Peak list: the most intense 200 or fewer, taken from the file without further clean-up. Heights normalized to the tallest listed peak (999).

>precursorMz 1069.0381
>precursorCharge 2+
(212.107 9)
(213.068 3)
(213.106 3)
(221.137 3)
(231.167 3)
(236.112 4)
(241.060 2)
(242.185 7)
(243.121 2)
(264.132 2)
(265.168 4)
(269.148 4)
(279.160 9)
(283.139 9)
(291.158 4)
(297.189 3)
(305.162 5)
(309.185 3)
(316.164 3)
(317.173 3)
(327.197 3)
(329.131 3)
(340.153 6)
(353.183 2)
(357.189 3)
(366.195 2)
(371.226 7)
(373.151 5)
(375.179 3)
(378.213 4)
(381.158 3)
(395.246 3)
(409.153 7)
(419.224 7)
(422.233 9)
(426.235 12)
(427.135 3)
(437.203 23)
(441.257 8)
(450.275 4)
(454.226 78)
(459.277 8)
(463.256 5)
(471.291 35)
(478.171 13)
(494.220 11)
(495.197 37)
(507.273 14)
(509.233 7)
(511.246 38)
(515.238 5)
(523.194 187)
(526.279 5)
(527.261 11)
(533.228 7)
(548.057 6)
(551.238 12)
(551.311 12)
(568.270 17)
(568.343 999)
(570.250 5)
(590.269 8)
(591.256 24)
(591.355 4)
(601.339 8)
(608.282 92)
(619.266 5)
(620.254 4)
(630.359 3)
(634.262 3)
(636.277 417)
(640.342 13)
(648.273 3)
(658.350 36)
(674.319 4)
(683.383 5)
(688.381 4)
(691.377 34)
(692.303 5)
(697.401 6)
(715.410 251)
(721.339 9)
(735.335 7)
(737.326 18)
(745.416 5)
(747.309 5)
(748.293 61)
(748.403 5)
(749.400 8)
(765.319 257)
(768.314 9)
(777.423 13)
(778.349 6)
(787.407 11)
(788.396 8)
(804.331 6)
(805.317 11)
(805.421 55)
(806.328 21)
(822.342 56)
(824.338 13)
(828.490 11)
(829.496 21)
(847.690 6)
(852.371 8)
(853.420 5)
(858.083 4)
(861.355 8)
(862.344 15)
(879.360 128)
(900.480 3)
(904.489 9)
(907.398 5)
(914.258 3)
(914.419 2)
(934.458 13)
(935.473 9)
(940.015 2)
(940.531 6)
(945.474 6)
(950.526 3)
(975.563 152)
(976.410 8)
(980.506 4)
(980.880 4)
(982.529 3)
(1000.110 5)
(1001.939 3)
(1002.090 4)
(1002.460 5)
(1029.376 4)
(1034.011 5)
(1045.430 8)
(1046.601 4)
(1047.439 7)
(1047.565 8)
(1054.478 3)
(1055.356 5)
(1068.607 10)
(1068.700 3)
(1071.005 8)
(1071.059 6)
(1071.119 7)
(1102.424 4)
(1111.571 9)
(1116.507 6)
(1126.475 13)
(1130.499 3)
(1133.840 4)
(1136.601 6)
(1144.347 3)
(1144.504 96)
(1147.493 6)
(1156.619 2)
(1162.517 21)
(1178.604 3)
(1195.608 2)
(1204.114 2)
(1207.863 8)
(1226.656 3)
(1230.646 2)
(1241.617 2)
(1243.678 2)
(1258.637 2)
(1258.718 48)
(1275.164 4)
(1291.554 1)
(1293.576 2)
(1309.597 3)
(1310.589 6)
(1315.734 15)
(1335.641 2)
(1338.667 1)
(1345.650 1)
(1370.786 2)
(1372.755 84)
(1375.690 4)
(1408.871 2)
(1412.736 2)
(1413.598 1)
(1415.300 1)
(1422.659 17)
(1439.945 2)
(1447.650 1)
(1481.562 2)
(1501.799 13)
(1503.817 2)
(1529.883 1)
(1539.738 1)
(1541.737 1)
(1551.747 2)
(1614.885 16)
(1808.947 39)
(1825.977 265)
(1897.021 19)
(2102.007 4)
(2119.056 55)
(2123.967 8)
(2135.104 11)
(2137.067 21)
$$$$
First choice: C[Pyro-carbamidomethyl]PAPNLEGGPSVFIFPPNIK (75%) / something unlisted (25%)
Neutral mass: 2136.062 Da
Annotation: 213.068 [a2] | 241.060 [b2] | 242.185 [y2-H2O] | 283.139 [int APN] | 381.158 [a4] | 409.153 [b4] | 454.226 [int PNLE] | 471.291 [y4] | 495.197 [a5] | 511.246 [int PNLEG] | 523.194 [b5] | 551.311 [y5-NH3] | 568.270 [int PNLEGG] | 568.343 [y5] | 608.282 [a6] | 636.277 [b6] | 691.377 [int PSVFIF] | 715.410 [y6] | 737.326 [a7] | 747.309 [b7-H2O] | 748.293 [b7-NH3] | 765.319 [b7] | 804.331 [b8-H2O] | 805.317 [b8-NH3] | 822.342 [b8] | 828.490 [y7] | 861.355 [b9-H2O] | 862.344 [b9-NH3] | 879.360 [b9] | 904.489 [y17-H2O²⁺] | 975.563 [y8] | 976.410 [b10] | 1045.430 [b11-H2O] | 1144.504 [b12-H2O] | 1162.517 [b12] | 1258.718 [y11] | 1315.734 [y12] | 1372.755 [y13] | 1422.659 [b14] | 1501.799 [y14] | 1614.885 [y15] | 1808.947 [y17-NH3] | 1825.977 [y17] | 1897.021 [y18] | 2137.067 [p]

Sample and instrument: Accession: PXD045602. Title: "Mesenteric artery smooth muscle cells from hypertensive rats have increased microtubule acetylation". Species of origin: Rattus norvegicus. Recorded for this sample: material: mesenteric artery; extract: anti-acetylated tubulin immunoprecipitation, trypsin and Glu-C digest. Peptides were produced with trypsin as the protease. Instrument | timsTOF Pro. Fragment peaks have been charge-reduced to 1+ wherever their charge could be determined.